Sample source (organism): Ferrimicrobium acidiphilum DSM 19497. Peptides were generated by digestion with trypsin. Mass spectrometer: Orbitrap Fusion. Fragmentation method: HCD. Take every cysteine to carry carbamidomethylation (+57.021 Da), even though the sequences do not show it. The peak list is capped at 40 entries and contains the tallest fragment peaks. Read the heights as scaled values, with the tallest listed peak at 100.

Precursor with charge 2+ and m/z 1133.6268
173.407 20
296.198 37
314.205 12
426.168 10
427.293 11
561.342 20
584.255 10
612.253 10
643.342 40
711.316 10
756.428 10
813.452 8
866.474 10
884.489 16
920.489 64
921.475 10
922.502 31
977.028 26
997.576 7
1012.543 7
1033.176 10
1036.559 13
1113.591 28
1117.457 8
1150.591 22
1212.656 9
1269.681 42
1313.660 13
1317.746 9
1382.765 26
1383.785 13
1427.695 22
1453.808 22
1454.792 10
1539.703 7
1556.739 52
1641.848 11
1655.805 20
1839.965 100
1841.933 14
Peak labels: 643.342 (y5), 756.428 (y6), 1012.543 (y8), 1113.591 (y9), 1212.656 (y10), 1269.681 (y11), 1453.808 (y13), 1641.848 (y15), 1839.965 (y17), 920.489 (y17 2+), 977.028 (y18 2+), 314.205 (b3), 427.293 (b4), 813.452 (b8), 884.489 (b9), 997.576 (b10), 1382.765 (b14), 296.198 (b3-H2O), 866.474 (b9-H2O)
Proposed sequence: VTILPTGMALGVTQQLPLEER (prob. 0.99)
Mods: none | Elemental formula: C100H172N26O31S | Monoisotopic mass: 2265.2403 Da | Explained intensity: 59% | Backbone bonds with an ion: 12 of 20 | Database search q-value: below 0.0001 | Protein's organism: Ferrimicrobium acidiphilum | Neutral mass: 2265.239 Da